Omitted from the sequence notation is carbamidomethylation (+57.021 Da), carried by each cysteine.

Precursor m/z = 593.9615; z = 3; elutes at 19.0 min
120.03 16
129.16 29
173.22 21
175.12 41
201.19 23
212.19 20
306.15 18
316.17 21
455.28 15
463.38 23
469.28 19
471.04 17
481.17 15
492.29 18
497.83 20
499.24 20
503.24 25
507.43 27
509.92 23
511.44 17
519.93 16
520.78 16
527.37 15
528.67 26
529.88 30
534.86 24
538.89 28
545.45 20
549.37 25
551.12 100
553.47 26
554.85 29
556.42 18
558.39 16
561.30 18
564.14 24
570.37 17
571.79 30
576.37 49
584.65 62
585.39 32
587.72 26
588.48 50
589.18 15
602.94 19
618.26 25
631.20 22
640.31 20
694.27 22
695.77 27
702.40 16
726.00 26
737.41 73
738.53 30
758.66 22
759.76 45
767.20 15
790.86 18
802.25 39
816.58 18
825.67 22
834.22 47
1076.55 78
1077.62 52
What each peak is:
175.12  y1 +R
640.31  y6
737.41  y7 +P
1076.55  y10 +PNQ
538.89  y10^2
602.94  y11^2 +K
726.00  y13^2 +VM[Oxidation]
834.22  y15^2 +SE
201.19  b2 +IS
576.37  b5 +EVM[Oxidation]
173.22  a2
738.53  y7 M+1
1077.62  y10 M+1
Assignment: ISEVM[Oxidation]KPNQPSGSAYR, 99%
Chemical formula: C75H122N22O26S | Monoisotopic mass: 1778.8621 Da | Matched intensity: 29% | Backbone bonds with an ion: 8 of 15 | Source protein: Cyclic nucleotide-binding domain-containing protein (TGME49_295850, A0A125YQM1)

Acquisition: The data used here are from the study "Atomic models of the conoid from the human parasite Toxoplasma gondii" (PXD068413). Sample origin: Toxoplasma gondii. Digestion protease: trypsin. The instrument in this experiment was Orbitrap Eclipse. Fragment m/z values are accurate only to about 0.5.